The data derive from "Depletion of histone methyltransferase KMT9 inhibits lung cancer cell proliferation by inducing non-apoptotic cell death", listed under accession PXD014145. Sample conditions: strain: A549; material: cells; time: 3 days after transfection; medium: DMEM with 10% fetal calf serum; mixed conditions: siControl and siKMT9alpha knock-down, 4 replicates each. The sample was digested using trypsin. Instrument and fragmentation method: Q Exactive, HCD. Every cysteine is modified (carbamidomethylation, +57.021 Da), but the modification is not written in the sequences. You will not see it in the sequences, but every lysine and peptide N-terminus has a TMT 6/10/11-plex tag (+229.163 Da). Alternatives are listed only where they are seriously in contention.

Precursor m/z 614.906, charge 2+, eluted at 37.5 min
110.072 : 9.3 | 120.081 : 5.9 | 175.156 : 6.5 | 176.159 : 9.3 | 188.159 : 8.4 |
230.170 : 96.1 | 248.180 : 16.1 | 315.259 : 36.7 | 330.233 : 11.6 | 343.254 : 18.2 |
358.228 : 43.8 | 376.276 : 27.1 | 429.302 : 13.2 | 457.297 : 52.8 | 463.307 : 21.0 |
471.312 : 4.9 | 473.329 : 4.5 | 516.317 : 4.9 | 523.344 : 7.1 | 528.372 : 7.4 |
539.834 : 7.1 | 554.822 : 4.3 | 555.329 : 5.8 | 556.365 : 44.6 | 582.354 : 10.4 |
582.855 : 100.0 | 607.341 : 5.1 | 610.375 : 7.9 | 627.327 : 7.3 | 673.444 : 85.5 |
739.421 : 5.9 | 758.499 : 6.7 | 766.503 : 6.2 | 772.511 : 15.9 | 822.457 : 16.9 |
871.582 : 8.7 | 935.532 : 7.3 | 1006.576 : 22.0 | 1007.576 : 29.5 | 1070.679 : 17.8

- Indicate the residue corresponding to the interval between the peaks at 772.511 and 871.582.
  The difference is 99.071, which corresponds to valine (V), residue mass 99.068.

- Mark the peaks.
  {"376.276": "y1+ +K", "463.307": "y2+ +S", "673.444": "y4+ +PI", "772.511": "y5+ +V", "871.582": "y6+ +V", "358.228": "b1+ +Q", "457.297": "b2+ +V", "556.365": "b3+ +V", "766.503": "b5+ +PI", "330.233": "a1+", "429.302": "a2+", "528.372": "a3+", "230.170": "whole tag"}

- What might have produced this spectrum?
  QVVPISK - 99%